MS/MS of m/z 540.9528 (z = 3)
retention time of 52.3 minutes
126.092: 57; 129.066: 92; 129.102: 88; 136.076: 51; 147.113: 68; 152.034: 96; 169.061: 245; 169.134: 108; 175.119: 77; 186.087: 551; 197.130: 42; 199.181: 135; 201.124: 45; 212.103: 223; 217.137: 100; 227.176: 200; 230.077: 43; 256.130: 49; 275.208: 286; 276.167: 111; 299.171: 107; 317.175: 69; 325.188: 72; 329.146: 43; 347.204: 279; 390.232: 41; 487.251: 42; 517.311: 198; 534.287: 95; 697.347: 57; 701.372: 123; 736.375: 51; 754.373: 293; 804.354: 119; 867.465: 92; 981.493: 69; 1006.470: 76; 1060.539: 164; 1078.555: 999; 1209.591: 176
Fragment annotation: 129.102 is y1-H2O; 136.076 is Y immonium; 147.113 is y1; 169.061 is b2-NH3; 186.087 is b2; 199.181 is internal-IL-CO; 212.103 is internal-PN; 227.176 is internal-IL; 275.208 is y2; 299.171 is b3; 325.188 is internal-PNI; 390.232 is y3; 534.287 is y5; 697.347 is y6; 736.375 is b7-H2O; 754.373 is y7; 867.465 is b8; 981.493 is y9; 1060.539 is y10-H2O; 1078.555 is y10; 1209.591 is y11
Proposed peptides:
* GQILMPNIGYGSN[+0.9840]KK (99%)
Chemical formula: C71H117N19O22S
Monoisotopic mass: 1619.8341 Da
Mass error: +1.5 ppm
Intensity explained: 70%
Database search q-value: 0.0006
Observed mass: 1619.837 Da
Order not fixed by the main ion series: G1-Q2, N7-I8, G11-S12

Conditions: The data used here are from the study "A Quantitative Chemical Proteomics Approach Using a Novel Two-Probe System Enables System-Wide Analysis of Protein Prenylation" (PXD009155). The study's record names Homo sapiens and Mus musculus. Protease: trypsin. Note that the instrument was Q Exactive.